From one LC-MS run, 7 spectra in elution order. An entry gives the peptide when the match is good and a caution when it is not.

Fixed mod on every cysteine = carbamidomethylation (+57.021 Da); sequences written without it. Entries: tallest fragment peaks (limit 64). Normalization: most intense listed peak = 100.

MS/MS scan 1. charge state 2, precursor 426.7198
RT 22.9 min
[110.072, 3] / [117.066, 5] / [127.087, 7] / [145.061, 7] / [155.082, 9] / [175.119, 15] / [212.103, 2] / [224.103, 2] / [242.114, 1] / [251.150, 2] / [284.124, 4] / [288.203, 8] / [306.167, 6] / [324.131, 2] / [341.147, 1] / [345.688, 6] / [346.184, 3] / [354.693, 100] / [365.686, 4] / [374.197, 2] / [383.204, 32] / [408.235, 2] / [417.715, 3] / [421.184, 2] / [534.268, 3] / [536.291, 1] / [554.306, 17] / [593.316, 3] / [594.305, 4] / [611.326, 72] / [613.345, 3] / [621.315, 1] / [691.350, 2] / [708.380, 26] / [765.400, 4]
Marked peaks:
mz,ion
110.072,immonium H
117.066,a2+
127.087,internal GP-CO
145.061,b2+
155.082,internal GP
175.119,y1+
212.103,internal GPG
224.103,b3-H2O+
242.114,b3+
251.150,internal HL
284.124,internal PGE
288.203,y2+
306.167,y5++
324.131,internal GEH
341.147,internal GPGE
345.688,y6-H2O++
354.693,y6++
374.197,y7-H2O++
383.204,y7++
408.235,y3-NH3+
417.715,p-H2O++
421.184,internal PGEH
534.268,internal PGEHL
536.291,y4-H2O+
554.306,y4+
593.316,y5-H2O+
594.305,y5-NH3+
611.326,y5+
691.350,y6-NH3+
708.380,y6+
765.400,y7+
Peptide: SGPGEHLR [firm]

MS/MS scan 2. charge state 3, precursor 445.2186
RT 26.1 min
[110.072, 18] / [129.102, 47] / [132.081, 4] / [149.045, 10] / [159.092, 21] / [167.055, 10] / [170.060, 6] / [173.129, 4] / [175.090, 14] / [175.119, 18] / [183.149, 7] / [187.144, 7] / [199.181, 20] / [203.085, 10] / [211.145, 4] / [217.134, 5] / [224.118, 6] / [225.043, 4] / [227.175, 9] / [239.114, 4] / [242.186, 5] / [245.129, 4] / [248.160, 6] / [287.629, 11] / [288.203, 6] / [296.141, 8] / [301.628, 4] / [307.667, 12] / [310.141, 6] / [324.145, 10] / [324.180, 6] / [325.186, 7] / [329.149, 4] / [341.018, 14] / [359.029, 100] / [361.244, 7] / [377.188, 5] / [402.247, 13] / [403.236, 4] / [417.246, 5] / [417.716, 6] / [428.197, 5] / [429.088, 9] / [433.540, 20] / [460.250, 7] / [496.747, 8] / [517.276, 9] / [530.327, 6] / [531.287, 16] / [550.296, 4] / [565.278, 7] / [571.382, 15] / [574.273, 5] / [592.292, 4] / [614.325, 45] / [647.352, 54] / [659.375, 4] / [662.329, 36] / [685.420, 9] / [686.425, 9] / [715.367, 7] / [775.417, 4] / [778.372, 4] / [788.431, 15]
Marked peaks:
mz,ion
110.072,immonium H
159.092,immonium W
175.119,y1+
307.667,y5++
310.141,b5++
324.145,b2+
402.247,y3+
417.716,y7-H2O++
496.747,y9-H2O++
517.276,y4+
565.278,y10-H2O++
614.325,y5+
715.367,y6+
Peptide: WHTGHTPDQVR [firm]

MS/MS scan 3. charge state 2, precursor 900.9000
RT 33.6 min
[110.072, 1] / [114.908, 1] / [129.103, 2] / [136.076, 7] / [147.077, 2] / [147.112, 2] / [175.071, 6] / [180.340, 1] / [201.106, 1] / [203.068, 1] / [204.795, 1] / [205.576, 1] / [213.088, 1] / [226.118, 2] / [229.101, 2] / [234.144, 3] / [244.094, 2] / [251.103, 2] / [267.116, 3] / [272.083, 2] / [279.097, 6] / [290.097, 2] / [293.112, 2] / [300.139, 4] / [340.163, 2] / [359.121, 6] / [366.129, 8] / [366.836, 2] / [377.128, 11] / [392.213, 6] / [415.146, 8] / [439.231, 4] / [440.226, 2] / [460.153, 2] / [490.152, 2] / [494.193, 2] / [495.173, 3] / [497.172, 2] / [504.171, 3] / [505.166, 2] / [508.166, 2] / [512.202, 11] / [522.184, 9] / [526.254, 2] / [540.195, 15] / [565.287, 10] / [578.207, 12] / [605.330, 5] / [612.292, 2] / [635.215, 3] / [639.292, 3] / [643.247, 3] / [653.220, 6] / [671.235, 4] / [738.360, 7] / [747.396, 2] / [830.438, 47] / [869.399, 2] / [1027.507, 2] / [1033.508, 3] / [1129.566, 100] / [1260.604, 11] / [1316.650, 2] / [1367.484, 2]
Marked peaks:
mz,ion
129.103,y1-H2O+
136.076,immonium Y
147.077,a2+
147.112,y1+
175.071,b2+
201.106,internal MP-CO
203.068,internal SD
226.118,internal PQ
229.101,internal MP
234.144,y2+
244.094,b3-H2O+
251.103,internal DY-CO
279.097,internal DY
290.097,internal SSD
300.139,internal PMA
340.163,internal PQN
359.121,b4-H2O+
366.129,internal SDY
377.128,b4+
392.213,y4+
439.231,internal PQNV
497.172,internal SDYM
512.202,a5+
522.184,b5-H2O+
540.195,b5+
565.287,y11++
605.330,y6+
639.292,internal PMAPQN
653.220,b6-H2O+
671.235,b6+
830.438,y8+
1129.566,y11+
1260.604,y12+
Peptide: SSSDYMPMAPQNVSASK with an M+1 precursor [good]

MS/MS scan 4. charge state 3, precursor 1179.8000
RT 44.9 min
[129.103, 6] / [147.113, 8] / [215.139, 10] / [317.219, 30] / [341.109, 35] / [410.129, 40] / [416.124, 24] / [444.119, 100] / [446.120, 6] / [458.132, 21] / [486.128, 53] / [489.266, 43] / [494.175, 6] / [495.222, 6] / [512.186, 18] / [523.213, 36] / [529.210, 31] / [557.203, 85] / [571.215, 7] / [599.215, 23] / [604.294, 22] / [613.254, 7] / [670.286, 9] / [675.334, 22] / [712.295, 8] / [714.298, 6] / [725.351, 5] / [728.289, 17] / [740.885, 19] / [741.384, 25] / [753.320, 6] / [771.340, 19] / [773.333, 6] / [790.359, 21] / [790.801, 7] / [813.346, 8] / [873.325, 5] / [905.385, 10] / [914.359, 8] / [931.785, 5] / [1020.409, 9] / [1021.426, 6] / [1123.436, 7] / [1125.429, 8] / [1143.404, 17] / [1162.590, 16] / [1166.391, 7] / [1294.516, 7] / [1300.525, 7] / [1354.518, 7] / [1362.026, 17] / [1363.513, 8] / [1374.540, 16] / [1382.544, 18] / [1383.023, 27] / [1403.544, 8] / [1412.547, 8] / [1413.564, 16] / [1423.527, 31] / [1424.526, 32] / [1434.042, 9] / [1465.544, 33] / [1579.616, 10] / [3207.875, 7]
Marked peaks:
mz,ion
129.103,y1-H2O+
147.113,y1+
317.219,y3+
489.266,y5+
604.294,y6+
675.334,y7+
773.333,y8-NH3+
790.359,y8+
905.385,y9+
1020.409,y10+
1423.527,y13+
1424.526,y13+ 13C
1579.616,y15+
Peptide: (ac)-DNCLLTPNSGQEDADNDGVGDQCDDDADGDGIK [good]

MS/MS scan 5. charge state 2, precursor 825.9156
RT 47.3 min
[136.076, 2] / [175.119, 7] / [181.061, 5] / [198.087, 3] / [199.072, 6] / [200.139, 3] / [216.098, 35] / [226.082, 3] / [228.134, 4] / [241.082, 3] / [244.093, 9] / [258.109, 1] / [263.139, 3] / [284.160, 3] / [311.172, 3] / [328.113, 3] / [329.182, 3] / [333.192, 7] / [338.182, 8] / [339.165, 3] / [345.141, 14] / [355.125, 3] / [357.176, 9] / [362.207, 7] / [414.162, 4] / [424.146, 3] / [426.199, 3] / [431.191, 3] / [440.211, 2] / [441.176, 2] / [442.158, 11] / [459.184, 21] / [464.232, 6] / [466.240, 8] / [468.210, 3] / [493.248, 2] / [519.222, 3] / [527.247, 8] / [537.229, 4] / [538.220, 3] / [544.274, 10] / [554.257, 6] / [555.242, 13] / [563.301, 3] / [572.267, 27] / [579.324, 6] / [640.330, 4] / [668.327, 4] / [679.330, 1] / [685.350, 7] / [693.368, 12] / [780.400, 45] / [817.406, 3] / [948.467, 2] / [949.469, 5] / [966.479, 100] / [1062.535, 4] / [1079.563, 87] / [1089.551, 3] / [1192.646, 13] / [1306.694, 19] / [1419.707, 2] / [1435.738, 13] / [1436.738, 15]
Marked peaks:
mz,ion
136.076,immonium Y
175.119,y1+
198.087,b2-H2O+
199.072,b2-NH3+
200.139,internal NI-CO
216.098,b2+
226.082,internal EN-H2O
228.134,internal NI
244.093,internal EN
258.109,internal QE
328.113,b3-NH3+
338.182,y2+
339.165,internal ENI-H2O
345.141,b3+
357.176,internal ENI
431.191,a4+
441.176,b4-H2O+
442.158,b4-NH3+
459.184,b4+
466.240,y3+
544.274,a5+
554.257,b5-H2O+
555.242,b5-NH3+
572.267,b5+
579.324,y4+
668.327,b6-NH3+
685.350,b6+
693.368,y5+
780.400,y6+
817.406,p-NH3++
948.467,y7-H2O+
966.479,y7+
1062.535,y8-NH3+
1079.563,y8+
1192.646,y9+
1306.694,y10+
1435.738,y11+
1436.738,y11+ 13C
Peptide: SQENIIWSNLQYR [firm]

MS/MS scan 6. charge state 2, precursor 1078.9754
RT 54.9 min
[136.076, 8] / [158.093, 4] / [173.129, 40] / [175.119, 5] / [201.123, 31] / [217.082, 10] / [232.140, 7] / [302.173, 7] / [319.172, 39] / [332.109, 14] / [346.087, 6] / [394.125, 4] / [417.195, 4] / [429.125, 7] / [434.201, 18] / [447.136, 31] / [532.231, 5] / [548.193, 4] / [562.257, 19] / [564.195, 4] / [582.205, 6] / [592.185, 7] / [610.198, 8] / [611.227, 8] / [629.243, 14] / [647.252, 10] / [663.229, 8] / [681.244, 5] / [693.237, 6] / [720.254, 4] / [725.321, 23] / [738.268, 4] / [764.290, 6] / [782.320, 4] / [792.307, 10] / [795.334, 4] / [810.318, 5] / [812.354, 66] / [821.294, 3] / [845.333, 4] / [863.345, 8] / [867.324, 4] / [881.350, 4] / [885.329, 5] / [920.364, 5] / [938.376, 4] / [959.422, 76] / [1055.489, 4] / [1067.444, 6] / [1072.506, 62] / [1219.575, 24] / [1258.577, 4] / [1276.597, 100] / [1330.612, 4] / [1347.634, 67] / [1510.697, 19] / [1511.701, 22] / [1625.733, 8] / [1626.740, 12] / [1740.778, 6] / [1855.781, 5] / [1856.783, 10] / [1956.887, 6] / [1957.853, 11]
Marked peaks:
mz,ion
136.076,immonium Y
158.093,y1-NH3+
173.129,a2+
175.119,y1+
201.123,b2+
217.082,internal TD
232.140,y2+
302.173,b3+
319.172,y3+
332.109,internal TDD
346.087,internal DDD
394.125,internal DDY
417.195,b4+
434.201,y4+
447.136,internal TDDD
532.231,b5+
562.257,y5+
629.243,b6-H2O+
647.252,b6+
725.321,y6+
782.320,a7+
792.307,b7-H2O+
795.334,y7-NH3+
810.318,b7+
812.354,y7+
863.345,b8-H2O+
881.350,b8+
920.364,b9-H2O+
938.376,b9+
959.422,y8+
1055.489,y9-NH3+
1072.506,y9+
1219.575,y10+
1258.577,y11-H2O+
1276.597,y11+
1330.612,y12-NH3+
1347.634,y12+
1510.697,y13+
1511.701,y13+ 13C
1625.733,y14+
1626.740,y14+ 13C
1855.781,y16+
1856.783,y16+ 13C
Peptide: TVTDDDYAGFLFSYQDSGR [firm]

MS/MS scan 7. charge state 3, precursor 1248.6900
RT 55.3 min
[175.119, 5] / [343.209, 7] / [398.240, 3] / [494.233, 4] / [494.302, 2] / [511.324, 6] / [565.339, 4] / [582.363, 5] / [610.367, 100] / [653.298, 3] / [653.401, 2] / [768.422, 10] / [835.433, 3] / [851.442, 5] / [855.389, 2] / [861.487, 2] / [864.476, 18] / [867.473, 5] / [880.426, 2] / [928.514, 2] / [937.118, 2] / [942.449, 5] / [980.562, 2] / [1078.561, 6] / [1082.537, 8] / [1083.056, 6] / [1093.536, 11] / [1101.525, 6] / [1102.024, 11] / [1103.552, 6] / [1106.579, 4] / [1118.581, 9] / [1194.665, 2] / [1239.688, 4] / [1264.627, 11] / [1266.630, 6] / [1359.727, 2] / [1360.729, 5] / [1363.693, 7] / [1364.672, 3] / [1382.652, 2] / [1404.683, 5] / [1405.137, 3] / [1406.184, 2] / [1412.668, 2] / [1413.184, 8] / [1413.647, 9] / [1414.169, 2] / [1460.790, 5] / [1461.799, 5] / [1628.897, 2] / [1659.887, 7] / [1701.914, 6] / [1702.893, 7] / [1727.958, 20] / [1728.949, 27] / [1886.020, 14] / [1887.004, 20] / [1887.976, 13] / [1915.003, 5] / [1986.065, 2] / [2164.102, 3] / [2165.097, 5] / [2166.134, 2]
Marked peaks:
mz,ion
175.119,y1+
343.209,y3+
398.240,internal ALVN
610.367,y6+
864.476,y17++
867.473,y9+
980.562,y10+
1106.579,y22++
1239.688,y25-NH3++
1460.790,y14+
1461.799,y14+ 13C
1628.897,b17-NH3+
1727.958,y17+
1728.949,y17+ 13C
Peptide: LAPASAPARDAARALVNLAADPGLHETLLAADPGLPAR with an M+1 precursor [tentative]

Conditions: The sample analysed here came from Homo sapiens. The fragments were produced by HCD.